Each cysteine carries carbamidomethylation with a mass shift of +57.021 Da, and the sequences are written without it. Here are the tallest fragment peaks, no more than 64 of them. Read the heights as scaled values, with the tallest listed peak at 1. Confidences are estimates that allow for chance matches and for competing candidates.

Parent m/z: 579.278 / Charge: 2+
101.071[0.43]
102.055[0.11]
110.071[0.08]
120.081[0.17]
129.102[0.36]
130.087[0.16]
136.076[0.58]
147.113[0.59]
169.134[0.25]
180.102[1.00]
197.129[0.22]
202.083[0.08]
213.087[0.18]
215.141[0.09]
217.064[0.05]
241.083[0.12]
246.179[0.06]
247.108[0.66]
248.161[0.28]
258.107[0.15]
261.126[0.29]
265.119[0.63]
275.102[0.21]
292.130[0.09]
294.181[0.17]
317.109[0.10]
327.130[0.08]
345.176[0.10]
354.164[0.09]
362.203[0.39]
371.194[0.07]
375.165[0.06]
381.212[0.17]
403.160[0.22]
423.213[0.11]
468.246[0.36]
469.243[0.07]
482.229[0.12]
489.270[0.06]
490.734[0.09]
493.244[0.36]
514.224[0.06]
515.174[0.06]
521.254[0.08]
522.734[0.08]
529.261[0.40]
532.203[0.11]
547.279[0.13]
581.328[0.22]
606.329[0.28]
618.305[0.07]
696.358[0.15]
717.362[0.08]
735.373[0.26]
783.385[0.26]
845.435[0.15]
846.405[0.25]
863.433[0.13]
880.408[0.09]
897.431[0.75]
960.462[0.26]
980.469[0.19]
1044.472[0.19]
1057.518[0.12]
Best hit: IM(+15.99)NSDISSFK
Estimated confidence: very strong, 99%
Mods: oxidation on M2
Formula: C49H80N12O18S
Intensity explained: 35%
Measured neutral mass: 1156.541 Da
Peaks accounted for: {"y8": 897.431, "y1": 147.113, "y1-H2O": 129.102, "y4": 468.246, "b2": 261.126, "y7": 783.385, "b2-CH4SO": 197.129, "y5": 581.328, "y9": 1044.472, "y9-CH4SO": 980.469, "y2": 294.181, "y3": 381.212, "imm(F)": 120.081, "y1-NH3": 130.087, "y6": 696.358, "precursor-CH4SO 2+": 547.279, "int(NSD)": 317.109, "y9-CH4SO 2+": 490.734, "y8-NH3": 880.408, "y9 2+": 522.734, "y9-NH3 2+": 514.224, "b3": 375.165}

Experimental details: The analysed material came from Plasmodium falciparum 3D7. The study examines how the malaria parasite egress protease SERA6 is activated at egress. Internally HA-tagged SERA6 (SERA6-mTAP) was immunoprecipitated from schizonts sampled over the course of egress. Coomassie-stained gel bands were analysed by peptide mapping to define the processed SERA6 species and co-purifying proteins. Sample details: material: schizonts (in human erythrocytes); extract: anti-HA immunoprecipitate, SDS-PAGE gel band; fraction: gel band A. Proteins were digested with trypsin. The peptide ions were fragmented by HCD; the mass spectrometer was Orbitrap Fusion Lumos.